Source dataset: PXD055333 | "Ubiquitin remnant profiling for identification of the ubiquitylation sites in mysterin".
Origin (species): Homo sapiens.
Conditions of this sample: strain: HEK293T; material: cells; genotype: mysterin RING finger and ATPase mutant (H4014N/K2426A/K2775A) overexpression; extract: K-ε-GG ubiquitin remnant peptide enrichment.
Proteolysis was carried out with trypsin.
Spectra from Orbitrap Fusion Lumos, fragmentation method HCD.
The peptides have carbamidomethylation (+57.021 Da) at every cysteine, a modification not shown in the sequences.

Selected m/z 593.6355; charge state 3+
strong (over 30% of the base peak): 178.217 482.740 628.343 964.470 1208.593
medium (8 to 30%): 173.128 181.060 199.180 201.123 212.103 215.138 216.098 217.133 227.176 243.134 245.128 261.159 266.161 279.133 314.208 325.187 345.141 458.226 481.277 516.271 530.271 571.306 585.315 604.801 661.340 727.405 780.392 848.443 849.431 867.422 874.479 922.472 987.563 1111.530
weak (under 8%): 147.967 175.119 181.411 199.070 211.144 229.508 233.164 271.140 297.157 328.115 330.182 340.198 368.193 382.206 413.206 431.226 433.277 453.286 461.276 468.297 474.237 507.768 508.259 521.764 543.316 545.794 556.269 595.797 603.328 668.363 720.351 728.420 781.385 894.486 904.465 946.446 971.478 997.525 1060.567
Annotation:
- 175.119: y1
- 199.070: b2-NH3
- 216.098: b2
- 328.115: b3-NH3
- 345.141: b3
- 431.226: int(STK[GG])
- 458.226: b4
- 482.740: y7^2
- 543.316: a5
- 556.269: y8^2
- 571.306: b5
- 595.797: y9-H2O^2
- 604.801: y9^2
- 661.340: y10^2
- 668.363: b6
- 780.392: y5
- 867.422: y6
- 894.486: b8-H2O
- 946.446: y7-H2O
- 964.470: y7
- 1111.530: y8
- 1208.593: y9
Suggested sequence: SQEIIPFPSTK[GG]MMR
How sure: firm
Mods: a diglycine remnant of ubiquitin on K11
Chemical formula: C77H127N21O23S2
Precursor mass error: -0.5 ppm
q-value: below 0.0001
Measured neutral mass: 1777.885 Da